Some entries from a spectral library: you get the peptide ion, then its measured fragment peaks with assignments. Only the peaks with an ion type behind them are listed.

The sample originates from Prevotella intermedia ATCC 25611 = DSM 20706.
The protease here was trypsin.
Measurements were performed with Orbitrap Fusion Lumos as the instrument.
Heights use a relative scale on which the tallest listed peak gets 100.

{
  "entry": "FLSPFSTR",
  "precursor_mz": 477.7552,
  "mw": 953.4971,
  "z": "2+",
  "peaks": [[86.096,27,"imm(L/I)"],[112.087,1,"imm(R-NH3)"],[120.080,87,"imm(F)"],[157.097,6,"int SP-CO"],[158.092,2,"y1-NH3"],[167.081,2,"int SP-H2O"],[173.128,1,"int LS-CO"],[175.119,9,"y1"],[185.092,6,"int SP"],[201.123,4,"int LS"],[217.134,3,"int PF-CO"],[233.165,83,"a2"],[245.128,3,"int PF"],[259.140,1,"y2-NH3"],[261.160,30,"b2"],[276.167,2,"y2"],[295.159,1,"y5-H2O++"],[304.163,31,"y5++"],[314.150,4,"int SPF-H2O"],[332.160,3,"int SPF"],[338.674,8,"y6-H2O++"],[346.172,2,"y3-NH3"],[347.680,6,"y6++"],[348.191,5,"b3"],[363.199,13,"y3"],[395.217,1,"y7-H2O++"],[419.193,1,"int SPFS"],[510.267,23,"y4"],[589.313,1,"y5-H2O"],[590.292,4,"y5-NH3"],[607.320,57,"y5"],[676.343,4,"y6-H2O"],[677.329,4,"y6-NH3"],[694.351,100,"y6"],[789.425,1,"y7-H2O"],[807.435,12,"y7"]]
}
Confidence: high, 99%

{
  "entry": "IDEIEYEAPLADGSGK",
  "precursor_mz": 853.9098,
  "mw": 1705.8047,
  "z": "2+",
  "peaks": [[102.055,10,"imm(E)"],[129.102,100,"y1-H2O"],[130.086,9,"y1-NH3"],[136.075,34,"imm(Y)"],[147.113,28,"y1"],[201.123,14,"a2"],[204.134,9,"y2"],[229.118,53,"b2"],[348.189,31,"y4"],[358.161,59,"b3"],[463.216,21,"y5"],[534.252,21,"y6"],[744.390,72,"y8"],[815.428,31,"y9"],[944.470,21,"y10"],[1107.535,17,"y11"],[1236.573,19,"y12"]]
}
Confidence: high, 99%